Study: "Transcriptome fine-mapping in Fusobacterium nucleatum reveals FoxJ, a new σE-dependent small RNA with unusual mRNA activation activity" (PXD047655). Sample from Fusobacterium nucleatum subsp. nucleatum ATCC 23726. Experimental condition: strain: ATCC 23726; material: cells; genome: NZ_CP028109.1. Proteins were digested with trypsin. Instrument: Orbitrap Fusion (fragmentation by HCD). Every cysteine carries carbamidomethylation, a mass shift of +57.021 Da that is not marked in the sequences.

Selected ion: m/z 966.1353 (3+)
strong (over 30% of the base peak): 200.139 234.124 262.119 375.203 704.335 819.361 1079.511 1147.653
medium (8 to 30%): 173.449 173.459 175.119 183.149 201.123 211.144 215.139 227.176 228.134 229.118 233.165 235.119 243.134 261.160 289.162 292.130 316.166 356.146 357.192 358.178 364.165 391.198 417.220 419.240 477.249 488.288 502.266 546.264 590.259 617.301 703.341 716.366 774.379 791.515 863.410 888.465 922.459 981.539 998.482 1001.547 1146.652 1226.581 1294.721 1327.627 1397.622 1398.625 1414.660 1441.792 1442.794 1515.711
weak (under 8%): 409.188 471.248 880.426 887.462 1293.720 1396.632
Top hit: NLYGTLAM(ox)PIYQTSTFIFDSAEQGGR
Conf.: 99%
Bond coverage: 15 of 25
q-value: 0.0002
Order not shown by the fragments: N1-L2, G4-M8, P9-Q12, I17-F18
Explained peaks: {"704.335": "y7", "1079.511": "y10", "819.361": "y8", "200.139": "a2", "1226.581": "y11", "228.134": "b2", "417.220": "y4", "391.198": "b3", "358.178": "int(M(ox)PI)", "546.264": "y5", "289.162": "y3", "1327.627": "y12", "617.301": "y6", "1414.660": "y13", "1515.711": "y14", "716.366": "b7-NH3", "502.266": "int(PIYQ)", "175.119": "y1", "880.426": "b8"}
Likely co-fragmented peptide: NFLLFFPEEPHLALLK (2+, m/z 964.54): b2 262.119, b3 375.203, b4 488.288, y7 791.515, y10 1146.652, y11 1293.720